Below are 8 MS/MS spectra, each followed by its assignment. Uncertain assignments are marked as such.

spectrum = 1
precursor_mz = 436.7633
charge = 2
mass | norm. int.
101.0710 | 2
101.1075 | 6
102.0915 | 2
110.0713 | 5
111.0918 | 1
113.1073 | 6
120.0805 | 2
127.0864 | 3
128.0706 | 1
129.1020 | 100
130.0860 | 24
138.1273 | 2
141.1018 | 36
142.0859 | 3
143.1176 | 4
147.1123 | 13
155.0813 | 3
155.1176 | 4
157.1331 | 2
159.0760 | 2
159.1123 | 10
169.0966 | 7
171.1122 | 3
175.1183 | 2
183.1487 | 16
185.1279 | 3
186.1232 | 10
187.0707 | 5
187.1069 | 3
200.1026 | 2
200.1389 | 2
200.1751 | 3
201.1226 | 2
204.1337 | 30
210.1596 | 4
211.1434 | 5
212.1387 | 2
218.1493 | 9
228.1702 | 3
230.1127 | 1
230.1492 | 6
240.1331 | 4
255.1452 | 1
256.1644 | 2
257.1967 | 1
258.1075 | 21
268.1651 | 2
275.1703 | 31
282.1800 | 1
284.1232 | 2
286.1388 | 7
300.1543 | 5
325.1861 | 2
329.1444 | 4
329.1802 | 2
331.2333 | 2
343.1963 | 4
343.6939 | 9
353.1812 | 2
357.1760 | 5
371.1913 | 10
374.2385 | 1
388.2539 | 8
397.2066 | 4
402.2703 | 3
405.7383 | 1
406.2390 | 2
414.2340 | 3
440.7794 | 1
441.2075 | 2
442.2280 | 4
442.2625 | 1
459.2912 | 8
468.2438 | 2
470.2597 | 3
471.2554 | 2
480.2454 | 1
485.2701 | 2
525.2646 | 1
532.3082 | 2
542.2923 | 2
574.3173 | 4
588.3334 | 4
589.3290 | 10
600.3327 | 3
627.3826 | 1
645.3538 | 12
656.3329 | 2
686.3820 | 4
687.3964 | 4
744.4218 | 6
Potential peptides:
* KVADALAK[Carbamidomethyl] (uncertain, 45%)
* KVAD[Carbamidomethyl]ALAK (outside chance, 10%)
Positional isomers that this scan does not fully resolve.
Ions assigned, taking the likeliest candidate:
a(1) 101.1075
y(1)-H2O 186.1232
y(1)-NH3 187.1069
a(2) 200.1751
y(1) 204.1337
b(2)-H2O 210.1596
b(2)-NH3 211.1434
b(2) 228.1702
y(4)²⁺ 230.1492
internal ALA 256.1644
internal ADA 258.1075
y(2) 275.1703
b(3)-NH3 282.1800
internal VAD 286.1388
internal DAL 300.1543
internal VADA 357.1760
internal ADAL 371.1913
y(3) 388.2539
b(4)-NH3 397.2066
b(4) 414.2340
y(4)-NH3 442.2625
y(4) 459.2912
b(5)-NH3 468.2438
b(5) 485.2701
y(5) 574.3173
y(6) 645.3538
y(7) 744.4218

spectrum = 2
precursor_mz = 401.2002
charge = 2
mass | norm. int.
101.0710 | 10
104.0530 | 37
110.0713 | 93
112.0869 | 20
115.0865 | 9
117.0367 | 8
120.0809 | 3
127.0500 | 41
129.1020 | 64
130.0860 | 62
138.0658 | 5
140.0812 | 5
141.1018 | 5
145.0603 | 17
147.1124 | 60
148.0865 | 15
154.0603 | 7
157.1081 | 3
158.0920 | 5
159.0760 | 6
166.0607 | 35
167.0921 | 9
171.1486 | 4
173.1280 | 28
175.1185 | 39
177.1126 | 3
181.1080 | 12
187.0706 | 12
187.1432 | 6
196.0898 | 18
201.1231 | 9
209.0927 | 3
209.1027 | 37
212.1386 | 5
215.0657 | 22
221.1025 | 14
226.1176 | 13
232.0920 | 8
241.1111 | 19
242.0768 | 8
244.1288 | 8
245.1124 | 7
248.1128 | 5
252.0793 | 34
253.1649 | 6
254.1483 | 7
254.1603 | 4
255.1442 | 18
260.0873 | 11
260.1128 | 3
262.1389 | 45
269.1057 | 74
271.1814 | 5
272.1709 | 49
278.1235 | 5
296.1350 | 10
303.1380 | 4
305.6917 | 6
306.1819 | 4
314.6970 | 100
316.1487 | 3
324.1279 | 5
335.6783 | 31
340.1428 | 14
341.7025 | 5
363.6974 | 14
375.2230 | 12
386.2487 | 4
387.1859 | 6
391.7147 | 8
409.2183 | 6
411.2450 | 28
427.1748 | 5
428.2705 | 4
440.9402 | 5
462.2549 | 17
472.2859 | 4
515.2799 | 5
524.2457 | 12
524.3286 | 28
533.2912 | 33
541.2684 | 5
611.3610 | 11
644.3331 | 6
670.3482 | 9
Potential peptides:
* MHASLDK (secure, 99%)
Intensity explained: 43%
Ions assigned:
Imm-M 104.0530
Imm-H 110.0713
y(1)-H2O 129.1020
y(1)-NH3 130.0860
y(1) 147.1124
a(2) 241.1111
y(2)-H2O 244.1288
y(2)-NH3 245.1124
y(2) 262.1389
b(2) 269.1057
internal HAS-H2O 278.1235
internal HAS 296.1350
internal SLD 316.1487
y(6)²⁺ 335.6783
b(3) 340.1428
y(3) 375.2230
internal ASLD 387.1859
internal HASL 409.2183
b(4) 427.1748
y(4) 462.2549
y(5)-H2O 515.2799
y(5) 533.2912
y(6) 670.3482

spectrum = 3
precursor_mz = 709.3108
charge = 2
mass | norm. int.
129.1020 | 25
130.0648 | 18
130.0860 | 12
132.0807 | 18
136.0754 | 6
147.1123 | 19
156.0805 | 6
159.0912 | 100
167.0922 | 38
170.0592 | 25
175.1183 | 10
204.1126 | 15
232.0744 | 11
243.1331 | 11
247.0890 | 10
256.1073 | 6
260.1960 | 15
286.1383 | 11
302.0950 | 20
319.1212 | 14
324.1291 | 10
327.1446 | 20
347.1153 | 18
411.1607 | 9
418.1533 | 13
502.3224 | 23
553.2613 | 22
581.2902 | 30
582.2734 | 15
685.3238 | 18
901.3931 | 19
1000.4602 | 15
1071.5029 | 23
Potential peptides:
* WC[Carbamidomethyl]AVSEH[Carbamidomethyl]ENTK (uncertain, 55%)
* WC[Carbamidomethyl]AVSEHE[Carbamidomethyl]NTK (outside chance, 15%)
Positional isomers that this scan does not fully resolve.
Ions assigned, taking the likeliest candidate:
y(1)-H2O 129.1020
y(1)-NH3 130.0860
y(1) 147.1123
Imm-W 159.0912
internal C[Carbamidomethyl]A 232.0744
a(2) 319.1212
internal EH[Carbamidomethyl] 324.1291
b(2) 347.1153
internal SEH[Carbamidomethyl] 411.1607
b(3) 418.1533
y(5) 685.3238
y(7) 901.3931
y(8) 1000.4602
y(9) 1071.5029

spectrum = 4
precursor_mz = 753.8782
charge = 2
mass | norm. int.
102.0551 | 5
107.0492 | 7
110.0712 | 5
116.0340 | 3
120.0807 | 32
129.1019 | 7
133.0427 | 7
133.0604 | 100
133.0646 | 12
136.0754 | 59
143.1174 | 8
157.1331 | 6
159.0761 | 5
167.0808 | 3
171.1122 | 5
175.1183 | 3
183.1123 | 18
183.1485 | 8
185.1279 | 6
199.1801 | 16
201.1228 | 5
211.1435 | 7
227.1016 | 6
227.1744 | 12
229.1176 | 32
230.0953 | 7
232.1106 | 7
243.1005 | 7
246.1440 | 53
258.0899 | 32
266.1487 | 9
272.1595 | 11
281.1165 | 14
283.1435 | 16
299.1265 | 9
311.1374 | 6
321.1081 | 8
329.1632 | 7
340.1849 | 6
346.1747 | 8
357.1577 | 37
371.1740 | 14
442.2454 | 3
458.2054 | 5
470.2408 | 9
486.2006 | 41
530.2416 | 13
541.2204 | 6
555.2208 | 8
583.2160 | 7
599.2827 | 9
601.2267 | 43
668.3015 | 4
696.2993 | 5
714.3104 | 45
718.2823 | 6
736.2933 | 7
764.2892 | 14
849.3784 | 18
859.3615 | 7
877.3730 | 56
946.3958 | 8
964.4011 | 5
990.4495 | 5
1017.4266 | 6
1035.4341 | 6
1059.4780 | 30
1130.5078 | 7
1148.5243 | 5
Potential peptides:
* LPC[Carbamidomethyl]VEDYLSAILN (secure, 99%)
Intensity explained: 74%
Ions assigned:
Imm-E 102.0551
y(1)-NH3 116.0340
Imm-C(cam) 133.0427
y(1) 133.0604
Imm-Y 136.0754
internal AI-CO 157.1331
internal SA 159.0761
internal LS-H2O 183.1123
a(2) 183.1485
internal AI 185.1279
internal IL-CO 199.1801
internal LS 201.1228
b(2) 211.1435
internal IL 227.1744
y(2)-NH3 229.1176
internal PC[Carbamidomethyl]-CO 230.0953
y(2) 246.1440
internal PC[Carbamidomethyl] 258.0899
internal LSA 272.1595
internal PC[Carbamidomethyl]V 357.1577
b(3) 371.1740
a(4) 442.2454
b(4) 470.2408
internal PC[Carbamidomethyl]VE 486.2006
b(5) 599.2827
internal PC[Carbamidomethyl]VED 601.2267
b(6)-H2O 696.2993
b(6) 714.3104
internal PC[Carbamidomethyl]VEDY 764.2892
a(7) 849.3784
b(7)-H2O 859.3615
b(7) 877.3730
b(8) 990.4495
b(9)-H2O 1059.4780
b(10)-H2O 1130.5078
b(10) 1148.5243

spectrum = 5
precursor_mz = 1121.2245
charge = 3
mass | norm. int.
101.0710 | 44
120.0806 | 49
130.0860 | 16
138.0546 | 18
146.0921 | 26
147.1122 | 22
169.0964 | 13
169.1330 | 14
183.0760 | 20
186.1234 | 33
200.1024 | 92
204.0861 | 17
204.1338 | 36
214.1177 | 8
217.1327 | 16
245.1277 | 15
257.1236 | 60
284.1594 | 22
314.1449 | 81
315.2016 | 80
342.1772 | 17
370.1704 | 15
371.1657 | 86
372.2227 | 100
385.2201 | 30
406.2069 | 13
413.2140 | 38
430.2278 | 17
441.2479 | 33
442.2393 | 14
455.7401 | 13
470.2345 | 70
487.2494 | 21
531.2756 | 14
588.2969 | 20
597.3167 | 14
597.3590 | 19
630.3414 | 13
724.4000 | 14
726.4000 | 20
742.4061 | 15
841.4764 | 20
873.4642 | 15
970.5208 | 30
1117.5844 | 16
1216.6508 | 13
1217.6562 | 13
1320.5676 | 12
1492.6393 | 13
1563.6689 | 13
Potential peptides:
* [Carbamidomethyl]-AQNVPFPVSTLVEFVIAATDC[Carbamidomethyl]TGQEVTDPAK (outside chance, 30%)
Ions assigned:
a(1) 101.0710
Imm-F 120.0806
y(1)-NH3 130.0860
y(1) 147.1122
b(2) 257.1236
internal PVS 284.1594
y(3) 315.2016
internal QNV 342.1772
b(3) 371.1657
y(4) 430.2278
internal VPFP 441.2479
a(4) 442.2393
b(4) 470.2345
y(5) 531.2756
internal PVSTLV 597.3590
y(6) 630.3414
y(12) 1320.5676
y(14) 1492.6393

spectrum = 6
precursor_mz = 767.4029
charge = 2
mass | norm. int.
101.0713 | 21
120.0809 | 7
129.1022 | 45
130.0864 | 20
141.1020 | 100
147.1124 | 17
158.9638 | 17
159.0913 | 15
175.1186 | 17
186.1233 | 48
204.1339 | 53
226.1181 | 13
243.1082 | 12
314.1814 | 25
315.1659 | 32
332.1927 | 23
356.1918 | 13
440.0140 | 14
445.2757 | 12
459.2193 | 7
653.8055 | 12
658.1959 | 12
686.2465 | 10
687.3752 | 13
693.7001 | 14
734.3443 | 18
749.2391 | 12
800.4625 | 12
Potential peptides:
* [Carbamidomethyl]-KGTDFQLNQLQGK (favoured, 65%)
* K[Carbamidomethyl]GTDFQLNQLQGK (outside chance, 5%)
Positional isomers that this scan does not fully resolve.
Ions assigned, taking the likeliest candidate:
Imm-Q 101.0713
Imm-F 120.0809
y(1)-H2O 129.1022
y(1)-NH3 130.0864
y(1) 147.1124
b(1) 186.1233
y(2) 204.1339
b(2)-NH3 226.1181
internal NQ 243.1082
y(3)-H2O 314.1814
y(3)-NH3 315.1659
y(3) 332.1927
internal QLN 356.1918
y(4) 445.2757
b(4) 459.2193
y(6) 687.3752
b(6) 734.3443
y(7) 800.4625

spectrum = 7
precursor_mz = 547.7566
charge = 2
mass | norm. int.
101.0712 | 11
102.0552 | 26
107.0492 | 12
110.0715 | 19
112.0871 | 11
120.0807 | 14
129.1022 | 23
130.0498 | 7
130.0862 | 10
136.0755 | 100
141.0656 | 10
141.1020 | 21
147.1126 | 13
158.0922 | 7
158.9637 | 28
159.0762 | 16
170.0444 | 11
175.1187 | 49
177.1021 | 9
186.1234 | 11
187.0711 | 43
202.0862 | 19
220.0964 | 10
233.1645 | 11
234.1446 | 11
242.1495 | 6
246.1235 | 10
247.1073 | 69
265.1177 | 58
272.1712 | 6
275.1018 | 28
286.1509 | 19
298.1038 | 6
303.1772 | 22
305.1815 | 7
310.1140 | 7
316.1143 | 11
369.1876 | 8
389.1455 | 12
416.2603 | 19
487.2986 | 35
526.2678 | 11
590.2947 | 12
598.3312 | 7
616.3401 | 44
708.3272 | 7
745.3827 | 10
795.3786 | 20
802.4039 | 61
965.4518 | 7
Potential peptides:
* EYGEEALQR (secure, 99%)
Intensity explained: 59%
Ions assigned:
Imm-Q 101.0712
a(1) 102.0552
Imm-R-NH3 112.0871
Imm-Y 136.0755
y(1)-NH3 158.0922
internal GE-CO 159.0762
y(1) 175.1187
internal GE 187.0711
internal LQ 242.1495
a(2) 265.1177
b(2)-H2O 275.1018
y(2)-NH3 286.1509
internal GEE-H2O 298.1038
y(2) 303.1772
internal GEE 316.1143
y(3) 416.2603
y(4) 487.2986
y(5)-H2O 598.3312
y(5) 616.3401
y(6) 745.3827
y(7) 802.4039

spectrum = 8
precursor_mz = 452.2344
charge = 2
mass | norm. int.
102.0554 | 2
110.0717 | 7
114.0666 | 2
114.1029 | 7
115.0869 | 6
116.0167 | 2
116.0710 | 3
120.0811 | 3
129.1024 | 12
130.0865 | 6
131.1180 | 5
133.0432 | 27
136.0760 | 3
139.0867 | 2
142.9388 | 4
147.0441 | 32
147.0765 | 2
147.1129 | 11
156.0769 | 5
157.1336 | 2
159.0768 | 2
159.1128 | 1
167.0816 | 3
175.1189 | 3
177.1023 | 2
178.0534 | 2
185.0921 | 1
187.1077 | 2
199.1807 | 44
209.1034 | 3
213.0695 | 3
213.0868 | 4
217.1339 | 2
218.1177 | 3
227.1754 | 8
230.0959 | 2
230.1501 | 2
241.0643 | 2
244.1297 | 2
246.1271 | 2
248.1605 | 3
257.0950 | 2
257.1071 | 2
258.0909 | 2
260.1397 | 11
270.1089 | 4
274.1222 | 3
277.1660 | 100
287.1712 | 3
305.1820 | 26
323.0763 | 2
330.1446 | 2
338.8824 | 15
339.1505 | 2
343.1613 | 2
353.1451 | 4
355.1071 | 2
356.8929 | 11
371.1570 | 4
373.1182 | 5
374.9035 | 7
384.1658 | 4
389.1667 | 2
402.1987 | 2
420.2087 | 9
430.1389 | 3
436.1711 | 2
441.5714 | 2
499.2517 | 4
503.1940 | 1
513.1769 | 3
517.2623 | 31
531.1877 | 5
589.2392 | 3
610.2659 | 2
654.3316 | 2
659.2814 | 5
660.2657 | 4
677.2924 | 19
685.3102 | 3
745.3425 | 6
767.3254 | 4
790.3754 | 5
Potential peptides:
* LLC[Carbamidomethyl]PDGTK (secure, 99%)
Intensity explained: 42%
Ions assigned:
y(1)-H2O 129.1024
y(1)-NH3 130.0865
Imm-C(cam) 133.0432
y(1) 147.1129
a(2) 199.1807
b(2) 227.1754
y(2)-H2O 230.1501
y(2) 248.1605
internal PDG 270.1089
y(3)-H2O 287.1712
y(3) 305.1820
y(6)-H2O²⁺ 330.1446
y(6)²⁺ 339.1505
internal PDGT 371.1570
internal C[Carbamidomethyl]PD 373.1182
y(4)-H2O 402.1987
y(4) 420.2087
internal C[Carbamidomethyl]PDG 430.1389
y(5)-H2O 499.2517
y(5) 517.2623
y(6)-H2O 659.2814
y(6)-NH3 660.2657
y(6) 677.2924
y(7) 790.3754

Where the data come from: Derived from Rattus norvegicus. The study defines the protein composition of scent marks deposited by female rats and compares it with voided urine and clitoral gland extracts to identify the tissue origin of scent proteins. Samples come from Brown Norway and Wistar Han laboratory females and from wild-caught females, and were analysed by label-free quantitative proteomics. Proteolytic enzyme: trypsin.